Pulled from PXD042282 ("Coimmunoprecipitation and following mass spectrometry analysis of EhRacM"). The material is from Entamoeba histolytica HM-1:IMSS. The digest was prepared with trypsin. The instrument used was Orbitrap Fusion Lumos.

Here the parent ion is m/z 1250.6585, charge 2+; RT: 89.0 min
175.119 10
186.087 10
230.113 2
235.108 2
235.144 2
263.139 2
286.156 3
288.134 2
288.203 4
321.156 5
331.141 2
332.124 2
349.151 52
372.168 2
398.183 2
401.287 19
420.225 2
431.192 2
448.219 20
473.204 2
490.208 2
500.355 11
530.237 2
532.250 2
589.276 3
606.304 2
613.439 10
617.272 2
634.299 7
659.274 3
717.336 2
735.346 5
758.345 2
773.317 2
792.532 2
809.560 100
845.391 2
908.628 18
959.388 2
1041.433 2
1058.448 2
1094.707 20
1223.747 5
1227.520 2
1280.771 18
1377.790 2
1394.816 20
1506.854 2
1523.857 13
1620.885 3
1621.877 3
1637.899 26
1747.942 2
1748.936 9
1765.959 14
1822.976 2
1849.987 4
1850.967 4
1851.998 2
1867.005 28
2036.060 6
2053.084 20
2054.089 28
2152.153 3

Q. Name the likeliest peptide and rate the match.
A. NAYVWTQNENGEWVPVLVLLR
Reliability: near certain, 99%

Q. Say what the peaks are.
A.
175.119 y1
186.087 b2
230.113 internal-TQ
235.108 internal-AY
235.144 internal-YV-CO
263.139 internal-YV
286.156 internal-VW
288.134 internal-WT
288.203 y2
321.156 a3
331.141 b3-H2O
332.124 b3-NH3
349.151 b3
401.287 y3
420.225 a4
431.192 b4-NH3
448.219 b4
500.355 y4
530.237 internal-WTQN
606.304 a5
613.439 y5
617.272 b5-NH3
634.299 b5
717.336 b6-H2O
735.346 b6
792.532 y7-NH3
809.560 y7
845.391 b7-H2O
908.628 y8
1094.707 y9
1223.747 y10
1280.771 y11
1377.790 y12-NH3
1394.816 y12
1523.857 y13
1620.885 y14-NH3
1621.877 y14-NH3 isotope
1637.899 y14
1747.942 y15-H2O
1748.936 y15-NH3
1765.959 y15
1849.987 y16-NH3
1867.005 y16
2036.060 y17-NH3
2053.084 y17
2054.089 y17 isotope
2152.153 y18

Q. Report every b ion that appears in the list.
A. b2, b3, b4, b5 and b6.

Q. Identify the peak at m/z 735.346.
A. The peak at m/z 735.346 comes from b6, that is, the first 6 residues (NAYVWT), charge 1+.

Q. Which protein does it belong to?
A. Actin-related protein 2/3 complex subunit (EHI_094120, C4LYJ9), residues 77 to 97 (other genes whose proteins hold it: 1).